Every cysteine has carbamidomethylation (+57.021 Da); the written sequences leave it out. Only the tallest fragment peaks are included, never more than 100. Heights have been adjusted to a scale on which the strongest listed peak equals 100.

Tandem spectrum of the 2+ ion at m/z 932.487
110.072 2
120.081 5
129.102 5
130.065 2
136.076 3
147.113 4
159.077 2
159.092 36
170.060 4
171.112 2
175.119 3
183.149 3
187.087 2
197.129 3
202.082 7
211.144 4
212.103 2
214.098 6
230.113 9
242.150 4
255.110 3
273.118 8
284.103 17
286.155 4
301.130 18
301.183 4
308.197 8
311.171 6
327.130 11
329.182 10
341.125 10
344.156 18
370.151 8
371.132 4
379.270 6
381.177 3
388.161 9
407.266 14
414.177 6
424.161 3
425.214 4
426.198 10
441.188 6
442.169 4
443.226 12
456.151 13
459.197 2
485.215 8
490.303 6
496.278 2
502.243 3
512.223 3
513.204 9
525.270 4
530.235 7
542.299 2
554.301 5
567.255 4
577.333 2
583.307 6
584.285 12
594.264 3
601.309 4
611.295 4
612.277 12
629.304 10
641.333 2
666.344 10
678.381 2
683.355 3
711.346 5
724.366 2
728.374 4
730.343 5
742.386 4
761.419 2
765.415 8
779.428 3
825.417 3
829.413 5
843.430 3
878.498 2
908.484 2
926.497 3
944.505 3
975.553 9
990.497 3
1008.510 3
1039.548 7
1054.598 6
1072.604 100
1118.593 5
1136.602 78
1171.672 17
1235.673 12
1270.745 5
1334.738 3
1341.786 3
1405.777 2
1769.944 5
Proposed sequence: WNSAAVVPPIVM[Oxidation]STTFK
Confidence: confident, 99%
Modifications: oxidation on M12; Backbone bonds with an ion: 12 of 16; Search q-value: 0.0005; Species: Spodoptera frugiperda; Order taken from the database: W1-N2, P9-I10, T14-F16
What each peak is:
immonium F: 120.081
y1-H2O+: 129.102
y1+: 147.113
immonium W: 159.092
int(SAA-H2O): 212.103
int(SAA): 230.113
int(AAV): 242.150
int(NSA-H2O): 255.110
int(NSA): 273.118
b2-NH3+: 284.103
b2+: 301.130
int(PPI): 308.197
int(SAAV): 329.182
int(NSAA): 344.156
b3-H2O+: 370.151
b3-NH3+: 371.132
b3+: 388.161
int(VPPI): 407.266
b4-H2O+: 441.188
b4-NH3+: 442.169
b4+: 459.197
y4+: 496.278
a5+: 502.243
b5-H2O+: 512.223
b5-NH3+: 513.204
b5+: 530.235
int(PPIVM[Oxidation]): 554.301
y5+: 583.307
a6+: 601.309
b6-H2O+: 611.295
b6-NH3+: 612.277
b6+: 629.304
int(PPIVM[Oxidation]S): 641.333
y6-CH4SO+: 666.344
b7-NH3+: 711.346
b7+: 728.374
y6+: 730.343
y7-CH4SO+: 765.415
b8+: 825.417
y7+: 829.413
y8-CH4SO+: 878.498
y9-CH4SO+: 975.553
y9+: 1039.548
y10-CH4SO+: 1072.604
y10-H2O+: 1118.593
y10+: 1136.602
y11-CH4SO+: 1171.672
y11+: 1235.673
y12-CH4SO+: 1270.745
y12+: 1334.738
y13+: 1405.777

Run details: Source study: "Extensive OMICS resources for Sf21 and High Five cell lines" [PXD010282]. Species in the dataset: Spodoptera frugiperda and Trichoplusia ni. Sample conditions: strain: Sf21; material: cells; extract: tryptic peptides, high pH reversed-phase prefractionated; method: MaxQuant Andromeda peak list, HCD FTMS. Protein cleavage by trypsin. Peaks come from MaxQuant's processed lists, in which most multiply charged fragments are given as 1+.